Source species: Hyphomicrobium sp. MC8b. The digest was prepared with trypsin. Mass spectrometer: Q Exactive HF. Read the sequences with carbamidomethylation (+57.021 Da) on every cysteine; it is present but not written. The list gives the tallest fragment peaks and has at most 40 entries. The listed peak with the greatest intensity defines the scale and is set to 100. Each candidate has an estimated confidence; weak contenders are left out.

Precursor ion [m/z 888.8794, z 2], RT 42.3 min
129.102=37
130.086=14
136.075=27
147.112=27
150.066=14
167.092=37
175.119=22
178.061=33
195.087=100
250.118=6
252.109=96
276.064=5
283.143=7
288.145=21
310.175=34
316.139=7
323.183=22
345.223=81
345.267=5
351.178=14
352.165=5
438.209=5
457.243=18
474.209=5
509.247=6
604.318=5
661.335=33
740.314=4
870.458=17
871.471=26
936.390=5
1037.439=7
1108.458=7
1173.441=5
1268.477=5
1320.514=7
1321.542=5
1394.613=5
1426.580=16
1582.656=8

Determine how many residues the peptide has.
16 residues.

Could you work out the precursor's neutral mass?
1775.744 Da, where the mass equals 2 times (m/z − 1.00728).

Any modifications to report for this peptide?
No, nothing to report.

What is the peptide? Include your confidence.
GHGVSACATCDGFFYK 99%

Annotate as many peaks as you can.
129.102: y1-H2O
130.086: y1-NH3
136.075: imm Y
147.112: y1
167.092: a2
195.087: b2
252.109: b3
276.064: internal-CD
310.175: y2
323.183: a4
351.178: b4
352.165: internal-GFF
438.209: b5
457.243: y3
509.247: b6
604.318: y4
661.335: y5
740.314: b8
936.390: y7
1037.439: y8
1173.441: b12
1320.514: b13
1321.542: y11-H2O
1426.580: y12
1582.656: y14

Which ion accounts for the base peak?
At m/z 195.087: b2, corresponding to the first 2 residues (GH), charge 1+.

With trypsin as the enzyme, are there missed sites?
Zero missed sites.